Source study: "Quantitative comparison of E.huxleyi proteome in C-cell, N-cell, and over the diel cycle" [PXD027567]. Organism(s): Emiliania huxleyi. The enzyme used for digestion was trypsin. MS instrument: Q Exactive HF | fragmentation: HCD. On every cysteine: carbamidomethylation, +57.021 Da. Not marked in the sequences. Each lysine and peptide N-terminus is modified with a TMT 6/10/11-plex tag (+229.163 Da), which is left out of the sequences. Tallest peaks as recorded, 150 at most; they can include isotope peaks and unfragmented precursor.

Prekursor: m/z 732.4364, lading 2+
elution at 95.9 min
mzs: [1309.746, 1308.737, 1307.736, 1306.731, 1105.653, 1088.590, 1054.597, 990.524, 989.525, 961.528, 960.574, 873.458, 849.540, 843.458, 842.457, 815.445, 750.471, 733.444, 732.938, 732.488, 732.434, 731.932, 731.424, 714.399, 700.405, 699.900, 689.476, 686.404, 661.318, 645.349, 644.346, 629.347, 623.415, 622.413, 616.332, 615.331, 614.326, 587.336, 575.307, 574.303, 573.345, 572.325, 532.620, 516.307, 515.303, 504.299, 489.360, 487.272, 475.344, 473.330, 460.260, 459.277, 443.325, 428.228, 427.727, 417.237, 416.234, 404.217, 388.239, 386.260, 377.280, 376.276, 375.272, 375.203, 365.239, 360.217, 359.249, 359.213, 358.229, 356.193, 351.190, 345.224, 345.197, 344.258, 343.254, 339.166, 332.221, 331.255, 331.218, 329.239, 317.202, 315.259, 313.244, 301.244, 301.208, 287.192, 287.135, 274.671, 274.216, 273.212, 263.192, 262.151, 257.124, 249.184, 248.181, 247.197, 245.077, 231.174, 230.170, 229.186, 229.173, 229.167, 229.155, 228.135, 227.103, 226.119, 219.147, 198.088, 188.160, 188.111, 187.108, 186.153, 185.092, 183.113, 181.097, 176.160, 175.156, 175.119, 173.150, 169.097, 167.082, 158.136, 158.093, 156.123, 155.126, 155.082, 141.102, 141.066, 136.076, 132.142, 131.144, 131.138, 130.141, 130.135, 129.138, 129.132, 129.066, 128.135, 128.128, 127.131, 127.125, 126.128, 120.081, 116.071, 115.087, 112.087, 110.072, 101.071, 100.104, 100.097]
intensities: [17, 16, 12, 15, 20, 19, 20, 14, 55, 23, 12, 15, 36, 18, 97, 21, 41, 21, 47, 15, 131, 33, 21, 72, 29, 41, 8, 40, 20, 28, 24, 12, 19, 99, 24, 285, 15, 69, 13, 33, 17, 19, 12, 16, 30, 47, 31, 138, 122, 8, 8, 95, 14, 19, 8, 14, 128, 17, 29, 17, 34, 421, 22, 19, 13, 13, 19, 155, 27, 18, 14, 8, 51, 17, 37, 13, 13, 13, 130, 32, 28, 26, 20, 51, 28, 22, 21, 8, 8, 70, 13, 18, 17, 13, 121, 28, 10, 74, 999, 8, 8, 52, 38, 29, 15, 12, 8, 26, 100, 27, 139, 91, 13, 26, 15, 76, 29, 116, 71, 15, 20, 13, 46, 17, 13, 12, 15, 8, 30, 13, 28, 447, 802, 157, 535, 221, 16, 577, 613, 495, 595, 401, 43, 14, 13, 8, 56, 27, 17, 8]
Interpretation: EGAQVQFVK (near certain)
Modified residues: only the fixed ones | Formula: C61[13C]8H112N14[15N]2O18 | Precursor mass error: +2.2 ppm | Explained intensity: 77% | Backbone bonds with an ion: 8 of 8 | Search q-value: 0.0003 | Residues whose order the peaks leave open: none
Identified fragments: 101.071 Q immonium, 120.081 F immonium, 126.128 reporter, 127.125 reporter, 127.131 reporter, 128.128 reporter, 128.135 reporter, 129.132 reporter, 129.138 reporter, 130.135 reporter, 130.141 reporter, 131.138 reporter, 131.144 reporter, 132.142 reporter iso1, 230.170 tag ion, 231.174 tag ion iso1, 257.124 internal GAQ, 331.218 a1, 332.221 a1 iso1, 356.193 internal QVQ, 359.213 b1, 359.249 y1-NH3, 360.217 b1 iso1, 375.203 internal VQF, 376.276 y1, 377.280 y1 iso1, 388.239 a2, 416.234 b2, 417.237 b2 iso1, 459.277 a3, 475.344 y2, 487.272 b3, 587.336 a4, 615.331 b4, 616.332 b4 iso1, 622.413 y3, 623.415 y3 iso1, 686.404 a5, 714.399 b5, 732.434 precursor^2, 732.938 precursor^2 iso1, 733.444 precursor^2 iso2, 750.471 y4, 842.457 b6, 843.458 b6 iso1, 849.540 y5, 960.574 y6-NH3, 961.528 a7, 989.525 b7, 990.524 b7 iso1, 1088.590 b8, 1105.653 y8